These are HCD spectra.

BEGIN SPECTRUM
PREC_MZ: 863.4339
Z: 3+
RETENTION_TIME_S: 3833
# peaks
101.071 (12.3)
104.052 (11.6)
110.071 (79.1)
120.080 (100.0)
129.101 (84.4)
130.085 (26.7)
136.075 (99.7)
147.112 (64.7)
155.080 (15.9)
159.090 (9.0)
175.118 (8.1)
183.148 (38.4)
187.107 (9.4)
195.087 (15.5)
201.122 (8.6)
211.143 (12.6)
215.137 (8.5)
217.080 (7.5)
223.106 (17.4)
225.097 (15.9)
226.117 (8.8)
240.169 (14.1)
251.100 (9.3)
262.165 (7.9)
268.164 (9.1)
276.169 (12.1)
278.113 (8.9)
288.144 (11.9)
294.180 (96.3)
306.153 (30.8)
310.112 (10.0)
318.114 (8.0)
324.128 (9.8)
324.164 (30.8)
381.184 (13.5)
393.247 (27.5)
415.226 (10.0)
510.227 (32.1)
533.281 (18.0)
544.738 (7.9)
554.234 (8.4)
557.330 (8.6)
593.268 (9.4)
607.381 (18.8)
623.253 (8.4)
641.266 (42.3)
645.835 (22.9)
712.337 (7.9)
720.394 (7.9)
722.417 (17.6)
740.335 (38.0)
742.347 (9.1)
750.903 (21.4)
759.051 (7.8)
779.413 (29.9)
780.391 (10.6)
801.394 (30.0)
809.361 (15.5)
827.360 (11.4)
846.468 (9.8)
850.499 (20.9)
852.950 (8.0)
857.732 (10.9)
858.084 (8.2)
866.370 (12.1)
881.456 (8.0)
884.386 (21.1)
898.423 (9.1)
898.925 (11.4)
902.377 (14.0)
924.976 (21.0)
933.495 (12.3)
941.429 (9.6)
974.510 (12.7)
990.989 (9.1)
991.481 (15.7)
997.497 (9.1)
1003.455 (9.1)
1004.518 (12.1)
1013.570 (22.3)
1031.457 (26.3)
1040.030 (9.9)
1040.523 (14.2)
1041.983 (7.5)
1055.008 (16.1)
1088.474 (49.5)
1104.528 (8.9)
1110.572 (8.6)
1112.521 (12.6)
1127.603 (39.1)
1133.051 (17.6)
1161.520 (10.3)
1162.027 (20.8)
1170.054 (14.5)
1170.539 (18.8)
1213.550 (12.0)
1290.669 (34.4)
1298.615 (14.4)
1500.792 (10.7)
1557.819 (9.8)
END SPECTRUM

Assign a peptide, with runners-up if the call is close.
VSHGEMVSGFGPIYNYKDTIVFK
Probability correct: 99%

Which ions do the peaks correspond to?
120.08 (immonium F) | 136.08 (immonium Y) | 294.18 (y2) | 129.10 (y1-H2O) | 110.07 (immonium H) | 147.11 (y1) | 1088.47 (b11) | 641.27 (b6) | 1127.60 (y9) | 183.15 (int. PI-CO) | 740.34 (b7) | 1290.67 (y10) | 510.23 (b5) | 306.15 (b3-H2O) | 324.16 (b3) | 801.39 (y21^3) | 779.41 (y13^2) | 393.25 (y3) | 130.09 (y1-NH3) | 1031.46 (b10) | 645.84 (y10^2) | 1013.57 (y8) | 750.90 (y12^2) | 884.39 (b9) | 924.98 (y16^2) | 850.50 (y7) | 607.38 (y5) | 1133.05 (y20^2) | 225.10 (int. SH) | 155.08 (int. GP) | 195.09 (int. HG) | 809.36 (b8-H2O) | 1298.62 (b13) | 1040.52 (y18^2 13C) | 381.18 (b4) | 974.51 (y17^2) | 211.14 (int. PI) | 276.17 (y2-H2O) | 866.37 (b9-H2O) | 104.05 (immonium M) | 827.36 (b8) | 1500.79 (y12) | 1040.03 (y18^2) | 1557.82 (y13) | 324.13 (int. HGE) | 593.27 (b12^2) | 187.11 (b2) | 268.16 (int. GPI) | 1003.46 (a10) | 278.11 (int. YN) | 1110.57 (y9-NH3) | 215.14 (int. TI) | 623.25 (b6-H2O) | 852.95 (y14^2) | 881.46 (y15^2) | 712.34 (a7) | 544.74 (b11^2) | 217.08 (int. DT) | 1041.98 (b19^2)